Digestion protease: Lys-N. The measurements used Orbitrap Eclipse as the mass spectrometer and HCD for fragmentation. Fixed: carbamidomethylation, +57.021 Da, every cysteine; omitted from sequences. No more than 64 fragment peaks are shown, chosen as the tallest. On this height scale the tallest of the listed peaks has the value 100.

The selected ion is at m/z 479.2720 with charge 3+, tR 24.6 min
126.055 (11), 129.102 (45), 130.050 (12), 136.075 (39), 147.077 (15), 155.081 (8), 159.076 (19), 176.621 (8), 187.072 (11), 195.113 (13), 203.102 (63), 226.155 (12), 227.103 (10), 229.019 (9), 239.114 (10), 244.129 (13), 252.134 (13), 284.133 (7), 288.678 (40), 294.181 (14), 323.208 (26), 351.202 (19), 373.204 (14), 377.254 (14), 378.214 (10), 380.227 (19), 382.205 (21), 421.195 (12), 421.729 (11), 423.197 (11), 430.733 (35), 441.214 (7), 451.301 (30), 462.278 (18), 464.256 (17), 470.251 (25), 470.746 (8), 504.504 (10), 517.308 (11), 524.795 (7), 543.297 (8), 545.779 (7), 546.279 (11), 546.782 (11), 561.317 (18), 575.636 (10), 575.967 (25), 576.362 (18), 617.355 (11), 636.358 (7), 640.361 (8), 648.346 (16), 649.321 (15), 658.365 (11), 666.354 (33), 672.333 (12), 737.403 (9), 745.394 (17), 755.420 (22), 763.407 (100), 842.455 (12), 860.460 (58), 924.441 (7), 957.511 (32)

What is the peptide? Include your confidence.
KGPPVPPPPKHTPS
Reliability: 99%

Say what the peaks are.
y2 +PS 203.102, y6 666.354, y7 +P 763.407, y7++ 382.205, y8 +P 860.460, y8++ 430.733, y9 +P 957.511, b4 380.227, b6++ +VP 288.678, b12++ 617.355, y4-H2O 423.197, y6-H2O 648.346, y6-NH3 649.321, y7-H2O 745.394, y7-H2O++ 373.204, y8-H2O 842.455, y8-H2O++ 421.729, y9-H2O++ 470.251, y9-NH3++ 470.746, GP internal 155.081, PP internal 195.113, PK internal 226.155, HT internal 239.114, GPP internal 252.134, PPV internal 294.181, PPK internal 323.208, GPPV internal 351.202, PPPPK internal 517.308, PPPKHT internal 658.365

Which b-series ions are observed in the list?
b4, b6 and b12.

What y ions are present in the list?
y2, y6, y7, y8 and y9.

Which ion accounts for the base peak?
The peak at m/z 763.407 is y7: the last 7 residues (PPKHTPS), charge 1+.

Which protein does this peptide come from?
Myc box-dependent-interacting protein 1 (BIN1, O00499), residues 337 to 350.